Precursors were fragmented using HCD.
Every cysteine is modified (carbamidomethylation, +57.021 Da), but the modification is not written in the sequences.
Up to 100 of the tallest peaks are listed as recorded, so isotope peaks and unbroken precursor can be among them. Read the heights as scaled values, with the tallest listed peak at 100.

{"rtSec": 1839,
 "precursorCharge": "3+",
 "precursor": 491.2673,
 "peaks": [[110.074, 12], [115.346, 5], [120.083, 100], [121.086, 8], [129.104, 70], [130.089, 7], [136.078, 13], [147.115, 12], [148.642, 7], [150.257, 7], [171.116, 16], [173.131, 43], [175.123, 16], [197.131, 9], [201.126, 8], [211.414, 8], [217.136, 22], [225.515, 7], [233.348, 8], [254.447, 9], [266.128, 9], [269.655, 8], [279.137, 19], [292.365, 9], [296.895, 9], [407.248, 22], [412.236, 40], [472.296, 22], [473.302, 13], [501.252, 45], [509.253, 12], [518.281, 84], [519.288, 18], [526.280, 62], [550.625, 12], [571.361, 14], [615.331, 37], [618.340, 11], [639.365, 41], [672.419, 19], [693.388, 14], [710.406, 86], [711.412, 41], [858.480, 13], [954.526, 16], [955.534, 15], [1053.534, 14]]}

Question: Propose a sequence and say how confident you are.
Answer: KNFQPFALNHQK
Certainty: 99%

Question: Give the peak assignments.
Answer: 147.115 y1, 412.236 y3, 526.280 y4, 639.365 y5, 710.406 y6, 954.526 y8, 518.281 b4, 615.331 b5, 129.104 y1-H2O, 130.089 y1-NH3, 509.253 y4-NH3, 501.252 b4-NH3, 266.128 int(HQ), 110.074 immonium H, 120.083 immonium F, 121.086 immonium F M+1, 519.288 b4 M+1, 711.412 y6 M+1, 955.534 y8 M+1

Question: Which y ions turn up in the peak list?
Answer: y1, y3, y4, y5, y6 and y8.